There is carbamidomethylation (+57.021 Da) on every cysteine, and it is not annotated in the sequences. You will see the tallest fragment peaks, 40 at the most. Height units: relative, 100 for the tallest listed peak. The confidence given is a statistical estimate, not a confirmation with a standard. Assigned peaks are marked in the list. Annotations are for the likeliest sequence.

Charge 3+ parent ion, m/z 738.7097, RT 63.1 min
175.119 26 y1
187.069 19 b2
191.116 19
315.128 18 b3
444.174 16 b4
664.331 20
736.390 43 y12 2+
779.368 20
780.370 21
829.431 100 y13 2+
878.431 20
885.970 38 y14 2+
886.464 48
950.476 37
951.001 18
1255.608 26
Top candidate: ADQEIWSFVLSENNLHRR [0.90]
PTMs: none
Elemental formula: C97H148N30O30
Share of listed intensity explained: 53%
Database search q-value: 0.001
From protein: Clathrin heavy chain (ASPBRDRAFT_75887, A0A1L9UI58)
Location: 956-973
Taxon: Aspergillus brasiliensis
Residues whose order the peaks leave open: A1-D2, S7-R17

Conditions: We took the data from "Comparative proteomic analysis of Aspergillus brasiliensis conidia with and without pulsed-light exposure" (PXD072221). The sample was prepared from Aspergillus brasiliensis CBS 101740. Proteins were proteolysed with trypsin. Source instrument: Q Exactive HF.